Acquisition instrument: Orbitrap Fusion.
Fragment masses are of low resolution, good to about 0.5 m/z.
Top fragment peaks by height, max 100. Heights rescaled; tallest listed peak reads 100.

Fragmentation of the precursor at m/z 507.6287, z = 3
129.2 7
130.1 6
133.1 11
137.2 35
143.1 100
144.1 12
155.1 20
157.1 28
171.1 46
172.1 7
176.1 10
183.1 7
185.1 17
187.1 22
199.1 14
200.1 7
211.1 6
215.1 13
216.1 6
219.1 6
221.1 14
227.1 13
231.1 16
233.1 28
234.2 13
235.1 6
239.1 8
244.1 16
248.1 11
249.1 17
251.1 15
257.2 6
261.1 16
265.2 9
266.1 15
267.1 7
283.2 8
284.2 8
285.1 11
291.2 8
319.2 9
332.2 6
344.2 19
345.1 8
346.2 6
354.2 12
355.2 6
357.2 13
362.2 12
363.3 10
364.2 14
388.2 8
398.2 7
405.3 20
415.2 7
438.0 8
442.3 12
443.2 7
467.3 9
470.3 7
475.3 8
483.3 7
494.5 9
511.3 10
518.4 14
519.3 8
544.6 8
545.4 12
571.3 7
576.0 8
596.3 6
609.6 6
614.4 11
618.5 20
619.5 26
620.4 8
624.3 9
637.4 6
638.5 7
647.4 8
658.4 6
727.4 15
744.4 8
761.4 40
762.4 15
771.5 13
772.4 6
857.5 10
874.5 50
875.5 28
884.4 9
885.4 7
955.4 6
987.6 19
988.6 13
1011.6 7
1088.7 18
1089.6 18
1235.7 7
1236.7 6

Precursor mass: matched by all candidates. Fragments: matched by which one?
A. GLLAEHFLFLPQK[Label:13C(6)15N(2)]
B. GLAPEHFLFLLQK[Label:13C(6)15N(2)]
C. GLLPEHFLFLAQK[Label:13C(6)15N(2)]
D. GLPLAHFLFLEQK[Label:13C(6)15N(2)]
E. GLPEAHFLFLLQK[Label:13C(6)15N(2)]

C
A count of matched b and y ions gives 8 for A, 5 for B, 16 for C, 5 for D and 5 for E.

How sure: confident
Explained peaks: {"a2": 143.1, "y7": 874.5, "b2": 171.1, "y1-18": 137.2, "y7 isotope": 875.5, "y10^2": 619.5, "y1": 155.1, "b3-18 or y2-17": 266.1, "y6": 727.4, "y6^2": 364.2, "y3": 354.2, "y5": 614.4, "y2-18": 265.2, "y4": 467.3, "b3": 284.2, "y2": 283.2, "y7^2": 438.0, "b6": 647.4, "y8": 1011.6, "y5-18": 596.3}